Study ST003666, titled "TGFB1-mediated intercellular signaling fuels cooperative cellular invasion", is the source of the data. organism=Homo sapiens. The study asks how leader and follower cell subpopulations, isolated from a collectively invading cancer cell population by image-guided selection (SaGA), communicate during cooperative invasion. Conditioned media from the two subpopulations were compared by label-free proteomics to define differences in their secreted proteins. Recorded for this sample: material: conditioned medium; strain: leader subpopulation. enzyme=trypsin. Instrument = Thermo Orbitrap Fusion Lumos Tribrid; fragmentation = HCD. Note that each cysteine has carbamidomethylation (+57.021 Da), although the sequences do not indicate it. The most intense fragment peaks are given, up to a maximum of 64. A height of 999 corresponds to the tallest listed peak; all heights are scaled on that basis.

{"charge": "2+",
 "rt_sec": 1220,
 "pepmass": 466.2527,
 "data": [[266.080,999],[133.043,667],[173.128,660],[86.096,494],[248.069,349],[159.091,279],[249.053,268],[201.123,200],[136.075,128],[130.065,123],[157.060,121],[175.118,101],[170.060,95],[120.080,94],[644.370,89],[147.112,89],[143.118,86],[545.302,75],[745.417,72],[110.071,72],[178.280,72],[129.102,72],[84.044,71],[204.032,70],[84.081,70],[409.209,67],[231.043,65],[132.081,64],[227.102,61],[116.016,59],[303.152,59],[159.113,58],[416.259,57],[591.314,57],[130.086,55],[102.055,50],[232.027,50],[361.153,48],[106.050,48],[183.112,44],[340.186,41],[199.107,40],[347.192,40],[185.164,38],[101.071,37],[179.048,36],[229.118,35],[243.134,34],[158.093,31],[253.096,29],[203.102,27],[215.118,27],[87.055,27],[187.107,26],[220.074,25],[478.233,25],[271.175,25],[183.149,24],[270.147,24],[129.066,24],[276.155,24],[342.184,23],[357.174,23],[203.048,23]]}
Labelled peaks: 84.044 (imm(E-H2O)); 86.096 (imm(L/I)); 101.071 (imm(Q)); 102.055 (imm(E)); 158.093 (y1-NH3); 159.091 (imm(W)); 175.118 (y1); 271.175 (y2-NH3); 416.259 (y3); 545.302 (y4); 644.370 (y5); 745.417 (y6)
Candidate: WTVEQLR
Confidence: 85%
Lower-ranked matches: nothing close
PTMs: none; Formula: C42H66N12O12; Theoretical neutral mass: 930.4923 Da; Mass error: -1.6 ppm; Share of listed intensity explained: 20%; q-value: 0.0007; From protein: Peptidyl-prolyl cis-trans isomerase FKBP3 (FKBP3, Q00688); Taxon: Homo sapiens; Observed mass: 930.491 Da; Specificity: one end was not made by the enzyme